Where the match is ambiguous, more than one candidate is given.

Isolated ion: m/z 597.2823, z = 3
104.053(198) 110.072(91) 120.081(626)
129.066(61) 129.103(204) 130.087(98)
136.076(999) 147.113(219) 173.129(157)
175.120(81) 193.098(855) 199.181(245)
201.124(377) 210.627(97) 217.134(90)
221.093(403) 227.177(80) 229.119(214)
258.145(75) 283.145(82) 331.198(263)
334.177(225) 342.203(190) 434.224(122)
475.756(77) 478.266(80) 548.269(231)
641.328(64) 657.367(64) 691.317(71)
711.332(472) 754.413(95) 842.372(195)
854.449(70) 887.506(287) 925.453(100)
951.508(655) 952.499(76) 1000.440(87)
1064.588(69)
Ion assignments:
immonium M	104.053
y(1)-H2O+	129.103
y(1)-NH3+	130.087
immonium Y	136.076
y(1)+	147.113
a(2)+	193.098
LI-CO internal	199.181
ID-CO internal	201.124
b(2)+	221.093
LI internal	227.177
ID internal	229.119
y(2)-H2O+	258.145
b(3)+	334.177
LID internal	342.203
y(4)+	434.224
y(5)+	548.269
b(6)-H2O+	657.367
y(6)+	711.332
y(7)+	842.372
y(9)+	1000.440
Best candidate: GYLIDLDGTMYNGTEK (0.99)
Modified residues: none
Elemental formula: C78H120N18O28S
Calculated monoisotopic mass: 1788.8240 Da
Precursor mass error: +0.6 ppm
Explained intensity: 63%
Backbone bonds with an ion: 8 of 15
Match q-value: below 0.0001
Taxon: Bacillus subtilis
Residues whose order the peaks leave open: G1-Y2, I4-D7, G8-T9, G13-E15

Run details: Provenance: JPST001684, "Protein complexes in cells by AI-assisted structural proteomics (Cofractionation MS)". Origin (species): Bacillus subtilis subsp. subtilis str. 168. Conditions of this sample: strain: 168. Proteins were digested with trypsin. Spectra from Q Exactive.